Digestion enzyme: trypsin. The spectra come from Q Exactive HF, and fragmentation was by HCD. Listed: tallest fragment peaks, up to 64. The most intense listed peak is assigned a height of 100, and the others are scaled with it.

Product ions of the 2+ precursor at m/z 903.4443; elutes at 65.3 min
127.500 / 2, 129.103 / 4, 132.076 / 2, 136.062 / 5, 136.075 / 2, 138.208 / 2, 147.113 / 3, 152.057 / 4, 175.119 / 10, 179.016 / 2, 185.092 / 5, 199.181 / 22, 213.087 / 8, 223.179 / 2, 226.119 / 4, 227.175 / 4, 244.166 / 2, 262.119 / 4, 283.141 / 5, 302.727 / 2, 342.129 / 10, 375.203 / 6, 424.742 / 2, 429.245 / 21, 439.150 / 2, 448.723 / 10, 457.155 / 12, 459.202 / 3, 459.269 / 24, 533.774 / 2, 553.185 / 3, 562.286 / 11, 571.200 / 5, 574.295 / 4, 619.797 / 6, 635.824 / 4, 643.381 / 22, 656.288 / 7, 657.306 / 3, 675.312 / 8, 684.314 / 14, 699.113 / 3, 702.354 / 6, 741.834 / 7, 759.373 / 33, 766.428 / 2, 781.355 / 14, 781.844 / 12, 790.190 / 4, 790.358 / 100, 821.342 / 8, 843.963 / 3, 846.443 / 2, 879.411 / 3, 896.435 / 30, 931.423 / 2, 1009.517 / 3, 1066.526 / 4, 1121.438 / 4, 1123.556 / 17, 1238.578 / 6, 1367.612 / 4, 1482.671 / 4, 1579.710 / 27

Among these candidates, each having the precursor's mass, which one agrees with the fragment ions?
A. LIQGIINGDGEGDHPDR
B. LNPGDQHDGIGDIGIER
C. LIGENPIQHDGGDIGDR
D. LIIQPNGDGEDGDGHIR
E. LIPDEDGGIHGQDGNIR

Option E. Matching the b and y ions to the spectrum gives 4 for A, 1 for B, 4 for C, 4 for D and 20 for E.

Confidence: 99%
Fragment annotation: 175.12 y1 | 185.09 int PD-CO | 199.18 a2 | 213.09 int PD | 227.18 b2 | 342.13 int PDE | 448.72 y8^2+ | 457.16 int PDED | 459.27 y4 | 533.77 y10^2+ | 562.29 y11^2+ | 571.20 int PDEDGG | 574.30 y5 | 619.80 y12^2+ | 675.31 y13-H2O^2+ | 684.31 y13^2+ | 702.35 y6 | 741.83 y14^2+ | 759.37 y7 | 781.36 y15-H2O^2+ | 781.84 y15-NH3^2+ | 790.36 y15^2+ | 879.41 y8-NH3 | 896.44 y8 | 1009.52 y9 | 1066.53 y10 | 1123.56 y11 | 1238.58 y12 | 1482.67 y14 | 1579.71 y15